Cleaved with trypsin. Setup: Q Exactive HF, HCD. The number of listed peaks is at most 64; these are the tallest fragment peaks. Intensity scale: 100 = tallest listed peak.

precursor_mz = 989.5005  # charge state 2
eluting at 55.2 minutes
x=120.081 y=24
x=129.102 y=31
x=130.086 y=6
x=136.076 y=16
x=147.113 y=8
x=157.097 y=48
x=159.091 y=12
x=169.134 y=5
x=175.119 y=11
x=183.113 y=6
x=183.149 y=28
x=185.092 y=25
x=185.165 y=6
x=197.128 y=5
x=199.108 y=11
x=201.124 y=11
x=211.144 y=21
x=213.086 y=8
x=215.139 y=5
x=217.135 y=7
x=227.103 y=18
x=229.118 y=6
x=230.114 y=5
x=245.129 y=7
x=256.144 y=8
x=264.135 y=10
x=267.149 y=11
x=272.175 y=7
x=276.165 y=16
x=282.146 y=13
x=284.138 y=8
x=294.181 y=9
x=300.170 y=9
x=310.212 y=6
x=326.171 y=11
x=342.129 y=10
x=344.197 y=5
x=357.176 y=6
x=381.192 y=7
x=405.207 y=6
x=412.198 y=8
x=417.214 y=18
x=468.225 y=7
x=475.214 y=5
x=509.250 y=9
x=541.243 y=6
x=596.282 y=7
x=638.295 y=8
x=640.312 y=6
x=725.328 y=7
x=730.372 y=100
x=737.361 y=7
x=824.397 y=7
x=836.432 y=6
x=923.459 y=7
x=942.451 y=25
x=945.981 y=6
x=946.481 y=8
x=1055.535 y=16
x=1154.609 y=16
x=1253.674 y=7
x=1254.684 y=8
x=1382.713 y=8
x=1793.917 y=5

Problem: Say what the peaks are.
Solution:
157.10  a2
159.09  immonium W
169.13  internal PV-CO
175.12  y1
183.15  internal LP-CO
185.09  b2
197.13  internal PV
201.12  internal EV-CO
211.14  internal LP
213.09  internal PD
229.12  internal EV
256.14  internal PW-CO
264.14  b3-H2O
276.17  y2
282.15  b3
284.14  internal PW
310.21  internal VLP
326.17  internal LPD
357.18  internal QEV
381.19  internal PPW
405.21  y3
412.20  internal PWQ
468.23  b4
509.25  internal PPWQ
541.24  internal PWQE
596.28  b5
638.30  internal PPWQE
640.31  internal PWQEV
725.33  b6
730.37  y6
737.36  internal PPWQEV
824.40  b7
923.46  b8
942.45  y8
945.98  y16²⁺
946.48  y16²⁺ 13C
1055.54  y9
1154.61  y10
1253.67  y11
1254.68  y11 13C
1382.71  y12
1793.92  y15

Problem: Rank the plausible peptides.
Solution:
1) SPPWQEVVLPDPVEETR: 0.99

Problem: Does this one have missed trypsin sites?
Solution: Zero missed sites.